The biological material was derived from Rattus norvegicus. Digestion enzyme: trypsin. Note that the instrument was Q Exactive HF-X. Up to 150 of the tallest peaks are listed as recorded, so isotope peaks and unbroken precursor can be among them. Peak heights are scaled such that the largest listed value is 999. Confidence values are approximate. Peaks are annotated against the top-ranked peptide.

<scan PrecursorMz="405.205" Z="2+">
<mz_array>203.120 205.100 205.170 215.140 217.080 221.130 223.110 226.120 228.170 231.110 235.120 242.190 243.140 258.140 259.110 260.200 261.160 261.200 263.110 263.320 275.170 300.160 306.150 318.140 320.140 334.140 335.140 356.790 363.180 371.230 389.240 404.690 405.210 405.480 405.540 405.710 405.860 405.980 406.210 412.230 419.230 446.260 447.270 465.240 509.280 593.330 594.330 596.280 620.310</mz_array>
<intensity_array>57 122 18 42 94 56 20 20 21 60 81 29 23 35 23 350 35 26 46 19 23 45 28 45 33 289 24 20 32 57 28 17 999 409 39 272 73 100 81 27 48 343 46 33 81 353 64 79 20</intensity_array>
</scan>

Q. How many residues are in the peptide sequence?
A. Length: 7 residues.

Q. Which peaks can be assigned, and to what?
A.
260.200 → y2
389.240 → y3
446.260 → y4
593.330 → y5
217.080 → b2
371.230 → y3-H2O
334.140 → int(FGE)
335.140 → int(FGE) M+1
594.330 → y5 M+1

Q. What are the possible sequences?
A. DTFGELK [strong]

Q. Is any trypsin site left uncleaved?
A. Missed sites: 0.

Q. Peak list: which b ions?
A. b2.

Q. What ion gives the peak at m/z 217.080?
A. The m/z 217.080 peak is b2, meaning the first 2 residues (DT), charge 1+.

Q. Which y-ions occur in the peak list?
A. y2, y3, y4 and y5.